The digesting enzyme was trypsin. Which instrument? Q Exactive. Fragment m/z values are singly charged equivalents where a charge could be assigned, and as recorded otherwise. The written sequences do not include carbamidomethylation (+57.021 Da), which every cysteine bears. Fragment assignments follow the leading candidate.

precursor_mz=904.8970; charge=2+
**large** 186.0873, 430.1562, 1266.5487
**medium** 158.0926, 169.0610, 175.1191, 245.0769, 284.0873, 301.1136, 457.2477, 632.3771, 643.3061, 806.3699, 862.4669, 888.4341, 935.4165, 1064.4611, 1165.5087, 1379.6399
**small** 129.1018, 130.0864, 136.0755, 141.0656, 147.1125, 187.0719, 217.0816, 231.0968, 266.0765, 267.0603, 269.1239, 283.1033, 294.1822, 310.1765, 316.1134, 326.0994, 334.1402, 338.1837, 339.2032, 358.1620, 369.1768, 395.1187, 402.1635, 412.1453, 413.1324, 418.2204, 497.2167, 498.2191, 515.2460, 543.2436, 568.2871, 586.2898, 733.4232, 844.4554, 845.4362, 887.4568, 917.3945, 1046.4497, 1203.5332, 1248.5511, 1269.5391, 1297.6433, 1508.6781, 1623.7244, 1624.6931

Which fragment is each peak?
129.10 y1-H2O, 130.09 y1-NH3, 136.08 immonium Y, 147.11 y1, 158.09 a2, 169.06 b2-NH3, 186.09 b2, 187.07 int(AD), 217.08 int(DE-CO), 231.10 int(TE), 245.08 int(DE), 283.10 b3-H2O, 284.09 b3-NH3, 301.11 b3, 310.18 y2, 316.11 int(ADE), 334.14 int(GEF), 358.16 int(DEI), 402.16 a4, 412.15 b4-H2O, 413.13 b4-NH3, 430.16 b4, 457.25 y3, 515.25 a5, 543.24 b5, 568.29 y4-H2O, 586.29 y4, 643.31 y5, 806.37 y6, 917.39 y7-H2O, 935.42 y7, 1046.45 y8-H2O, 1064.46 y8, 1165.51 y9, 1248.55 y10-H2O, 1266.55 y10, 1379.64 y11, 1508.68 y12, 1623.72 y13

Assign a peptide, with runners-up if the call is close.
NADEITTEEYGEFYK
Probability: 99%
Not ruled out: none found

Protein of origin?
Histidine kinase/HSP90-like ATPase domain-containing protein (NEMVEDRAFT_v1g178640, A7RJ66), residues 294 to 308; it is shared, with other genes numbering 1.